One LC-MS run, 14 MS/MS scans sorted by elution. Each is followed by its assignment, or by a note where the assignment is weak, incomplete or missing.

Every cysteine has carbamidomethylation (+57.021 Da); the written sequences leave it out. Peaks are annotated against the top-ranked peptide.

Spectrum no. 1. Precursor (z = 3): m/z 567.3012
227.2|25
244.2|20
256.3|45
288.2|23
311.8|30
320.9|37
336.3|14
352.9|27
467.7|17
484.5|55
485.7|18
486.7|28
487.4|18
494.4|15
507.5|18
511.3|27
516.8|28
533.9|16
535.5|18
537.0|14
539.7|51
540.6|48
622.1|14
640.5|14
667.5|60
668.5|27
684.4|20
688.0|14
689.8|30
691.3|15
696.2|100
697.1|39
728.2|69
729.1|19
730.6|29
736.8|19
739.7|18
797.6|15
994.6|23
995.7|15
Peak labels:
mz,ion
728.2,y12++
667.5,b6
352.9,y5++
668.5,b6 isotope
227.2,b2-NH3
288.2,y4++
994.6,b9
244.2,b2
684.4,b12++
507.5,y8-H2O++
467.7,y7++
995.7,b9 isotope
Call: SRPNLVPTEEPM(ox)RR isolated at M+2
Confidence in the match: 90%
Also possible: SRPNLVPTEEP(ox)MRR isolated at M+2, 5%
Localization is not certain.
Modified residues: oxidation on M12

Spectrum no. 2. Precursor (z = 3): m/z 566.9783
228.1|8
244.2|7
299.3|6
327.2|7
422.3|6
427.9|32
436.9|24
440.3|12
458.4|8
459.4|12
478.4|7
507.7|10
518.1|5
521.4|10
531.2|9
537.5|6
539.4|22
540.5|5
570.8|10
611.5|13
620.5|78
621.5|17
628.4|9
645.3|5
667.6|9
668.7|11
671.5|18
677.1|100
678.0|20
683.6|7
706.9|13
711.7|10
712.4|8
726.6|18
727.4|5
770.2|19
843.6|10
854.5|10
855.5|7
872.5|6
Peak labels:
mz,ion
677.1,y13++
620.5,y12++
427.9,y8++
539.4,b6-H2O or y5-H2O
770.2,y15++
726.6,y14++
611.5,y12-H2O++ or y6-NH3
440.3,b5-H2O
843.6,b9
854.5,y8
570.8,y11++ or b12++
628.4,y6
458.4,b5
228.1,b3-H2O
244.2,y2
327.2,b4-H2O
478.4,y9++
855.5,y8 isotope
422.3,b9++
Call: TGSVLVGKTPEASPEPK isolated at M+2
Confidence in the match: 99%
Modified residues: none; Protein's organism: Sus scrofa

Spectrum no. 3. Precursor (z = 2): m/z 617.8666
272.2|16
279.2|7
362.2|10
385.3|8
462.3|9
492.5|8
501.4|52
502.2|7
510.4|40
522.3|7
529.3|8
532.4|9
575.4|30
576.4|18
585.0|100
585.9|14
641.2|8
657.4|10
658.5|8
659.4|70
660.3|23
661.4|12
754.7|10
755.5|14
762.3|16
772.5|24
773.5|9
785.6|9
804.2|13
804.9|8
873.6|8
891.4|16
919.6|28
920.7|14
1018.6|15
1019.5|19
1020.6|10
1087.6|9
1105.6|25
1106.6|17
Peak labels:
mz,ion
659.4,y6
575.4,b5
919.6,y8
1105.6,y10
772.5,y7
660.3,y6 isotope
1106.6,y10 isotope
1018.6,y9
920.7,y8 isotope
755.5,b7-H2O
362.2,y3
1087.6,b10
773.5,b7
462.3,b4
279.2,b5-H2O++
Call: KSVFLPTVSQK isolated at M+1
Confidence in the match: 99%
Modified residues: none; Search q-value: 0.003

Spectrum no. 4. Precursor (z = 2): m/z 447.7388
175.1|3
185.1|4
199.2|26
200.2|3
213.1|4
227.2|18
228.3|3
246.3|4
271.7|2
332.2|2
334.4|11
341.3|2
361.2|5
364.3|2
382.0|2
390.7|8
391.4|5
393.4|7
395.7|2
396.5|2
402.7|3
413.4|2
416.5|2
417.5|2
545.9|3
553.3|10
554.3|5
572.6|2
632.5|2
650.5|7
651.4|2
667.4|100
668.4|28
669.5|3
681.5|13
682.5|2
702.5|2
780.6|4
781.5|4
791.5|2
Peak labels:
mz,ion
667.4,y5
668.4,y5 isotope
199.2,a2
227.2,b2
334.4,y5++
553.3,y4
393.4,y3
554.3,y4 isotope
246.3,y2
780.6,y6
175.1,y1
341.3,b3
Call: LLNCFAR isolated at M+1
Confidence in the match: 99%
Modified residues: only the fixed ones; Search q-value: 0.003

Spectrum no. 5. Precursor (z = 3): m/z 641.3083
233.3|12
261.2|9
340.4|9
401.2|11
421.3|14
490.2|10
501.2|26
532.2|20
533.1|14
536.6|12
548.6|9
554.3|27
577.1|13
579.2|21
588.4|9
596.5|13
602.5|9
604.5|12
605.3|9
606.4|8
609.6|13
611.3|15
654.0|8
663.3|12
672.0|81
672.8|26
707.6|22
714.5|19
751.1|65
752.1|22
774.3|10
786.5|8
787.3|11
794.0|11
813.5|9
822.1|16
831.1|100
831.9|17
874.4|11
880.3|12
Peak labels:
mz,ion
831.1,y15++
672.0,y12++
751.1,y14++
501.2,y14+++
707.6,y13++
579.2,b5
532.2,y4
611.3,b11++ or y5-H2O
421.3,b3
787.3,y7
874.4,y8
490.2,b4-H2O
602.5,b11-H2O++
261.2,b2
Call: LFCSAPGKWSSAPPQCK isolated at M+1
Confidence in the match: 99%
Modified residues: only the fixed ones; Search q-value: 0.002

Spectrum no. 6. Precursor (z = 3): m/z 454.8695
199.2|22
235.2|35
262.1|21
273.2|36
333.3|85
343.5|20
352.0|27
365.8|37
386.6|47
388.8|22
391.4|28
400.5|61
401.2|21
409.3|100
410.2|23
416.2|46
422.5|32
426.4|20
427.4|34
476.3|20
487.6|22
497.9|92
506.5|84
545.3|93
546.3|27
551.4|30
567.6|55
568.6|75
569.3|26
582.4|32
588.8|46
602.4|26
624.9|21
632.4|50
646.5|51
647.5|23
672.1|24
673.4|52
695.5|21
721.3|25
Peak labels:
mz,ion
409.3,b6++
545.3,y4
333.3,y2
400.5,y9+++ or b6-H2O++
632.4,y5
416.2,b3
365.8,b5++
273.2,a2
546.3,y4 isotope
602.4,b4
Call: YHDWQSPDWK isolated at M+1
Confidence in the match: 99%
Modified residues: none; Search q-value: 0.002

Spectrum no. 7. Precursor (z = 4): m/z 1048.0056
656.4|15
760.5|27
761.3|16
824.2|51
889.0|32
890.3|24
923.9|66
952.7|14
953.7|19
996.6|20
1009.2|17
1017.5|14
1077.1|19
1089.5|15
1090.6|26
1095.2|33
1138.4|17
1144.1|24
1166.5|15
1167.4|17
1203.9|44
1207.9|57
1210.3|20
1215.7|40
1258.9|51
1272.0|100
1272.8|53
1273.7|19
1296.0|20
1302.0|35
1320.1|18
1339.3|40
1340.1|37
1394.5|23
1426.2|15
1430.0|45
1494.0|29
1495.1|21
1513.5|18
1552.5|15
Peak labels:
mz,ion
1272.0,b22++
1207.9,b21++
824.2,y14++
1430.0,b25++
1203.9,y10
1339.3,b35+++
1215.7,b32+++
1494.0,b26++
760.5,y6
1394.5,b24++
996.6,b26+++
953.7,b25+++
1009.2,y26+++
656.4,y5-NH3
1089.5,y9
952.7,y16++
Call: LQQGHN(deam)TQQEPTAQQRPLTQQEPFAQNEAESQQELR
Confidence in the match: 15%
Also possible: LQQGHNTQQEPTAQ(deam)QRPLTQQEPFAQNEAESQQELR, 10%; LQQGHNTQQEPTAQQ(deam)RPLTQQEPFAQNEAESQQELR, 10%; LQQGHNTQ(deam)QEPTAQQRPLTQQEPFAQNEAESQQELR, 10%
Localization is not certain.

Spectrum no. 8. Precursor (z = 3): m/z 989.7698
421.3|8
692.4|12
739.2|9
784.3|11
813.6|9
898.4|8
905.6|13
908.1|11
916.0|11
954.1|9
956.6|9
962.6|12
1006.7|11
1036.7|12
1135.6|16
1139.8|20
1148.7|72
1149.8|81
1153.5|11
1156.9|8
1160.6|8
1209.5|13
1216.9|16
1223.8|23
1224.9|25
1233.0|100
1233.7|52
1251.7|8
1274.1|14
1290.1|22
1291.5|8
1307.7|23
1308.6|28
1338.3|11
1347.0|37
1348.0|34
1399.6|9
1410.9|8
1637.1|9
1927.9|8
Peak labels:
mz,ion
1233.0,y22++
1148.7,y20++
1233.7,y10-NH3
1347.0,y24++
1223.8,y22-H2O++
1307.7,y11
1290.1,y23++
1135.6,y9
1216.9,b22++
905.6,y7
962.6,y17++
916.0,b17++
1006.7,y8
1399.6,b13
421.3,y3
1156.9,b11
898.4,y24+++
Call: LCNNPAPQFGGKDCVGDETENQICNK isolated at M+2
Confidence in the match: 50%
Also possible: LCNNPAPQFGGKDCVGDETEN(deam)QICNK isolated at M+1, 25%; LCNNPAPQFGGKDCVGDETENQ(deam)ICNK isolated at M+1, 5%; LCNN(deam)PAPQFGGKDCVGDETENQICNK isolated at M+1, 5%
The extra dalton could be deamidation or an isotope peak.

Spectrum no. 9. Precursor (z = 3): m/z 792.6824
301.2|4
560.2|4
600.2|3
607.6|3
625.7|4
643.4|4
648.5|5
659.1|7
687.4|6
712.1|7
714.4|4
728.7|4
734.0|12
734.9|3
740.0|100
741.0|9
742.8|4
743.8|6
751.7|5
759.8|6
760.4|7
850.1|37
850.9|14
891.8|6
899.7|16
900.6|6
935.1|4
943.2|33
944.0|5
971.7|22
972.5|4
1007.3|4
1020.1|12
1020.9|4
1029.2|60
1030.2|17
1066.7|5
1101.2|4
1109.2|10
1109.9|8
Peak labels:
mz,ion
740.0,y19+++
1029.2,y18++
850.1,y14++
943.2,y16++
971.7,y17++
899.7,y15++
1020.1,y18-H2O++
734.0,y19-H2O+++ or y19-NH3+++
1109.2,y19++
1066.7,y9
1101.2,b20++
714.4,y6
560.2,b6-H2O
Call: GTCN(deam)GSVDCEDITNHNILQAR isolated at M+1
Confidence in the match: 85%
Modified residues: deamidation on N4; Protein's organism: Sus scrofa

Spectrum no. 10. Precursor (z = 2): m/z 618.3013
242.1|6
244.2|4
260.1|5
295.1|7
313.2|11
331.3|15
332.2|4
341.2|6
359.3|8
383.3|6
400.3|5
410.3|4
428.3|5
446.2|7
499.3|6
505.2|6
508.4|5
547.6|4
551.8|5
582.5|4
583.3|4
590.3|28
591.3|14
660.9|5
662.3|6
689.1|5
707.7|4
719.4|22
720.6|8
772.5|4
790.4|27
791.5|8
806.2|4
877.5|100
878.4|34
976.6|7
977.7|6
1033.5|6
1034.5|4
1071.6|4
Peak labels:
mz,ion
877.5,y8
878.4,y8 isotope
590.3,y5
790.4,b9 or y7
719.4,y6
331.3,a4
591.3,y5 isotope
720.6,y6 isotope
359.3,b4
1033.5,y10
341.2,b4-H2O
499.3,b6-H2O
242.1,b3-H2O
1071.6,b11-H2O
1034.5,y10 isotope
Call: SN(deam)GVSAEGSWLK
Confidence in the match: 90%
Modified residues: deamidation on N2; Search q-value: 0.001

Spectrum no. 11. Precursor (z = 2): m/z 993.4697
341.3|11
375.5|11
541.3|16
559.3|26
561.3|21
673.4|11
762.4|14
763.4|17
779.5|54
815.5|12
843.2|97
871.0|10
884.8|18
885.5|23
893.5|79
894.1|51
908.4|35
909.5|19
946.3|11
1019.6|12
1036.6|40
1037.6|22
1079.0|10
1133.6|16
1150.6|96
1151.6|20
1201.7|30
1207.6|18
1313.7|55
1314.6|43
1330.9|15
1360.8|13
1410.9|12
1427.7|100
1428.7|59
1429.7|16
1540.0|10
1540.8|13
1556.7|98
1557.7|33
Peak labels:
mz,ion
1427.7,y10
1556.7,y11
843.2,y12++
1150.6,y8
893.5,y13++
1428.7,y10 isotope
1313.7,y9
779.5,y5
1314.6,y9 isotope
1036.6,y7
908.4,y6
1557.7,y11 isotope
559.3,b5
1037.6,y7 isotope
561.3,y4
1151.6,y8 isotope
909.5,y6 isotope
1207.6,b10
1133.6,y8-NH3
541.3,b5-H2O
762.4,y5-NH3
1019.6,y7-NH3
673.4,b6
375.5,y3
Call: SITKENYNQEW(diox)WSLR
Confidence in the match: 80%
Also possible: SITKENYNQEWW(diox)SLR, 10%
Localization is not certain.

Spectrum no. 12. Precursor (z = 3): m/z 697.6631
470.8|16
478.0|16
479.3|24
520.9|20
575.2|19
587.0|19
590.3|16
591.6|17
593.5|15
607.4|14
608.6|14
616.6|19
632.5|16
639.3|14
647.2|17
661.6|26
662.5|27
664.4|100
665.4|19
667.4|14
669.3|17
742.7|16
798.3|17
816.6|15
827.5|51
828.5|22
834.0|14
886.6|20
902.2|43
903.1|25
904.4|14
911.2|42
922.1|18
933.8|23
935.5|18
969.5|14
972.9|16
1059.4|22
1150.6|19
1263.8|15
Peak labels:
mz,ion
664.4,y6
827.5,y7
902.2,y16-H2O++
911.2,y16++
479.3,y4
828.5,y7 isotope
886.6,b16++
1150.6,b11
665.4,y6 isotope
922.1,b17++
669.3,b7
742.7,b14++
590.3,y5-NH3
972.9,b18++
632.5,b12++
470.8,y8++
1263.8,b12
816.6,b8
607.4,y5
Call: VVAPQSSFSSCLYGQCATK isolated at M+1
Confidence in the match: 99%
Modified residues: only the fixed ones; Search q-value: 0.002

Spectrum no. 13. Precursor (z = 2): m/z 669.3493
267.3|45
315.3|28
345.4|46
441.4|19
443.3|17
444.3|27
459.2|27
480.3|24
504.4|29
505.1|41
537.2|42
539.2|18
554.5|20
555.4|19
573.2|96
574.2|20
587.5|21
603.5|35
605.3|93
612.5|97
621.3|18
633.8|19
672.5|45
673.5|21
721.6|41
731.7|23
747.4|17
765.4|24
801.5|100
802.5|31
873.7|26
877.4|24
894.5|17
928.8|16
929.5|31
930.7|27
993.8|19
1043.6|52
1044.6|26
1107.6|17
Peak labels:
mz,ion
801.5,y7
573.2,y5
1043.6,y9
345.4,y3
672.5,y6
267.3,a2
537.2,b4
929.5,y8
802.5,y7 isotope
444.3,y4
1044.6,y9 isotope
765.4,b6
877.4,b7-NH3
673.5,y6 isotope
574.2,y5 isotope
747.4,b6-H2O
894.5,b7
Call: FFNQQ(deam)VEVLGR
Confidence in the match: 98%
Modified residues: deamidation on Q5; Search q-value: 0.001; Protein's organism: Sus scrofa

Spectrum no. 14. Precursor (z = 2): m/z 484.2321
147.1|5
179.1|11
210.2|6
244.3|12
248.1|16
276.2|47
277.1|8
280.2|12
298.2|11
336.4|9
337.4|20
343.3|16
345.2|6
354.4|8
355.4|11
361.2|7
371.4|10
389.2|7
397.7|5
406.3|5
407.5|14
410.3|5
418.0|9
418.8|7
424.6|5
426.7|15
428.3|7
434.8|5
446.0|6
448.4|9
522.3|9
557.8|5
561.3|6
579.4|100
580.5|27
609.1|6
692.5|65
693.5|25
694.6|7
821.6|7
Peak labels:
mz,ion
579.4,y5
692.5,y6
276.2,b2
580.5,y5 isotope
693.5,y6 isotope
248.1,a2
426.7,y7++
407.5,y3
522.3,y4
418.0,y7-H2O++
389.2,b3
361.2,a3
428.3,b4-H2O
561.3,b5
147.1,y1
Call: N(deam)CIGDFLK
Confidence in the match: 99%
Modified residues: deamidation on N1; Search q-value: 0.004; Protein's organism: Sus scrofa

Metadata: Derived from Sus scrofa domesticus. The protein sample was treated with trypsin for digestion. Acquired on LTQ Orbitrap Velos with CID. Expect fragment mass errors of up to 0.5 m/z.